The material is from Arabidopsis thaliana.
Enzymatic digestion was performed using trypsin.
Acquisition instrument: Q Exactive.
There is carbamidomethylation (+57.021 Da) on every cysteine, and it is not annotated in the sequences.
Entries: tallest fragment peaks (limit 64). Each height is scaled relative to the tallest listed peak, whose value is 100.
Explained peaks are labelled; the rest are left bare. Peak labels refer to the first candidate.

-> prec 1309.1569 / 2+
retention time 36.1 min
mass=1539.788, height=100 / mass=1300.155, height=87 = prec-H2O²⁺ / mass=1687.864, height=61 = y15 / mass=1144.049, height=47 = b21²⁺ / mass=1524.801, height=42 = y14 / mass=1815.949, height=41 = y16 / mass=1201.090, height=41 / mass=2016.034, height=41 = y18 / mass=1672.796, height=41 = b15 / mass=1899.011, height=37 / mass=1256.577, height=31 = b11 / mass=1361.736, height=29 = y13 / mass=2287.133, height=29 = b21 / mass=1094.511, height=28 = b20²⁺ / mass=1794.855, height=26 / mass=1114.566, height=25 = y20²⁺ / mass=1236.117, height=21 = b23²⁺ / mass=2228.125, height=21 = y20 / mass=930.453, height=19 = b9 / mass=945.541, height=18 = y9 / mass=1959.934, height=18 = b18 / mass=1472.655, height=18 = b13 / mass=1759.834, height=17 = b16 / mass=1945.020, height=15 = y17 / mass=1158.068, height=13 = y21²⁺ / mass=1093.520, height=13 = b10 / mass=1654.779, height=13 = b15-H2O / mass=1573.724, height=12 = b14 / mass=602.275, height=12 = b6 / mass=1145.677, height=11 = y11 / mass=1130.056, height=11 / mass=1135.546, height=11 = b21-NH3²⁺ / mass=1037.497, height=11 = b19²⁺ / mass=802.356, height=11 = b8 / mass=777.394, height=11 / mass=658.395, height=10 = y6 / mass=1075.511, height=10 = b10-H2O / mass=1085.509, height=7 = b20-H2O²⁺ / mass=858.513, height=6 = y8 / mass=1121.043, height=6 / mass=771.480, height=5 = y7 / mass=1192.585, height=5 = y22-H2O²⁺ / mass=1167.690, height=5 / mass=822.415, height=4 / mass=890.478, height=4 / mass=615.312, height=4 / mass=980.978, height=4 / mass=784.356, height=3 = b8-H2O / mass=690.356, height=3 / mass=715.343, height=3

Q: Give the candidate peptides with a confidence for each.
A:
  SKSSPDAEKYYSETVSSLNNVLAK [0.99]

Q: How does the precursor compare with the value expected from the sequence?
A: The deviation from the calculated m/z of 1309.1532 is +2.8 ppm.